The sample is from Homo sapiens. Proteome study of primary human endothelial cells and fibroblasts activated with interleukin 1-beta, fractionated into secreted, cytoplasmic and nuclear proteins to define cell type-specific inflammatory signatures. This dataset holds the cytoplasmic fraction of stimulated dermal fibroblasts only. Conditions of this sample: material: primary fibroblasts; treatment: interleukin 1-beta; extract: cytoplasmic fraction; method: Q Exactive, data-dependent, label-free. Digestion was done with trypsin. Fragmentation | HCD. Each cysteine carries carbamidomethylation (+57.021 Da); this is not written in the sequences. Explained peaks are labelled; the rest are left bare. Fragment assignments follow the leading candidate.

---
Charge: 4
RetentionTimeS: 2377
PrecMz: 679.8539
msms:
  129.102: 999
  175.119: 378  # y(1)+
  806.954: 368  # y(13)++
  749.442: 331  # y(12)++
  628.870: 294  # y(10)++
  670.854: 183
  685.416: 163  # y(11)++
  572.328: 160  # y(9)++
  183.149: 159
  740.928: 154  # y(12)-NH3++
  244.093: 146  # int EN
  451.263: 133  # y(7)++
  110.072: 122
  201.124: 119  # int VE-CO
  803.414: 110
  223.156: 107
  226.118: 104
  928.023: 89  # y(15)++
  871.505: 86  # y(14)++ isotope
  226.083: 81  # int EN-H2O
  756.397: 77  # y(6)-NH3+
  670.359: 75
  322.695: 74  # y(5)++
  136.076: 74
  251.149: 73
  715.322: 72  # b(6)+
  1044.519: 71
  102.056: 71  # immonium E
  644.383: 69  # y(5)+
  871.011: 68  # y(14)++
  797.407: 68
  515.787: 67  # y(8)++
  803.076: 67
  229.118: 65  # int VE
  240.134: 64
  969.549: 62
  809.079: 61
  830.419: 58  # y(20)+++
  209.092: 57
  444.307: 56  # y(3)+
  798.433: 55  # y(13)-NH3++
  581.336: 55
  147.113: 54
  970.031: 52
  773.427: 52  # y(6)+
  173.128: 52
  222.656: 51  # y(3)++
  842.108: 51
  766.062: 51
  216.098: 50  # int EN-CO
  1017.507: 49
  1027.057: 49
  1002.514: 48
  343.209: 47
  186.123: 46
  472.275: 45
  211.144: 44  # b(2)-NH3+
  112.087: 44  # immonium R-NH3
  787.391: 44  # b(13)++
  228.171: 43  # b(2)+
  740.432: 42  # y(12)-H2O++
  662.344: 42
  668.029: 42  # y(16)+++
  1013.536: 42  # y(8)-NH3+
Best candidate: KVENEDM[Oxidation]NKDQILLEKEAELRR
Posterior probability: 99%
Other contenders: n/a
Modified residues: oxidation on M7; Explained intensity: 54%; Protein: Septin-2 (SEPTIN2, Q15019); Protein positions: 310-331; Protein's organism: Homo sapiens